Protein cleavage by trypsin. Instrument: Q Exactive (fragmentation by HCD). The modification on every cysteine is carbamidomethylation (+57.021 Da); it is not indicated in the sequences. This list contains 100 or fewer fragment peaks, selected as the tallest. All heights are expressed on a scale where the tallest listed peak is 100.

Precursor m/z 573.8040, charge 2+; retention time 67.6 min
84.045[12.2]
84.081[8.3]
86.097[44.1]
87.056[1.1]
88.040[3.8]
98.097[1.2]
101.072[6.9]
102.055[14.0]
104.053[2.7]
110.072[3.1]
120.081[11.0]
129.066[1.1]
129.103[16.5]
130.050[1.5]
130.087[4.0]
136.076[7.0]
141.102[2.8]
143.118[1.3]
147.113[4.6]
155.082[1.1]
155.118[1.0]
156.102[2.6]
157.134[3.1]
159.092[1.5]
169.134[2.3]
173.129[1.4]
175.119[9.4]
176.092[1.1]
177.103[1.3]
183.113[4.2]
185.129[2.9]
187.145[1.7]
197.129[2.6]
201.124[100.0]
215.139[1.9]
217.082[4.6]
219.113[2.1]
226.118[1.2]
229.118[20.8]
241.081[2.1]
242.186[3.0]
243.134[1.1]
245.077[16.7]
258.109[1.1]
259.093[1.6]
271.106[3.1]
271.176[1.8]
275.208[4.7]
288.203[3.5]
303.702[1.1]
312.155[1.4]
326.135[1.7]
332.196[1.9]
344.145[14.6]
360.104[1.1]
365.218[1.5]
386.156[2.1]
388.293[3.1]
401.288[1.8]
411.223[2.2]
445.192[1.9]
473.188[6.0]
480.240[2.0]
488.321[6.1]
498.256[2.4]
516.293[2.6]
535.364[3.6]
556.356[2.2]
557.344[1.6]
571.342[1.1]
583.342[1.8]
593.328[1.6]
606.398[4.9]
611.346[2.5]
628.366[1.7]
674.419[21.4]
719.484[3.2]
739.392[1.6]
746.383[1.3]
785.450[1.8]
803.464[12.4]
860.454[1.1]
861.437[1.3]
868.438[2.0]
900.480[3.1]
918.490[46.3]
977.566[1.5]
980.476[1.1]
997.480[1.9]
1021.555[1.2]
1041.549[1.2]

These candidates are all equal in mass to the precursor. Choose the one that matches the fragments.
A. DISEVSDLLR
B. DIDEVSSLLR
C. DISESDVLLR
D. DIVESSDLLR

DIDEVSSLLR, option B. Count of matched b and y ions: 7 for A, 11 for B, 7 for C and 6 for D.

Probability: 0.99
Ion assignments:
m/z 175.119: y_1
m/z 288.203: y_2
m/z 401.288: y_3
m/z 488.321: y_4
m/z 674.419: y_6
m/z 803.464: y_7
m/z 918.490: y_8
m/z 516.293: y_9^2
m/z 229.118: b_2
m/z 344.145: b_3
m/z 473.188: b_4
m/z 271.176: y_2-17
m/z 557.344: y_5-18
m/z 785.450: y_7-18
m/z 900.480: y_8-18
m/z 326.135: b_3-18
m/z 88.040: a_1
m/z 201.124: a_2
m/z 445.192: a_4
m/z 217.082: internal DE-28
m/z 245.077: internal DE
m/z 84.045: Imm-E-18
m/z 86.097: Imm-L/I
m/z 102.055: Imm-E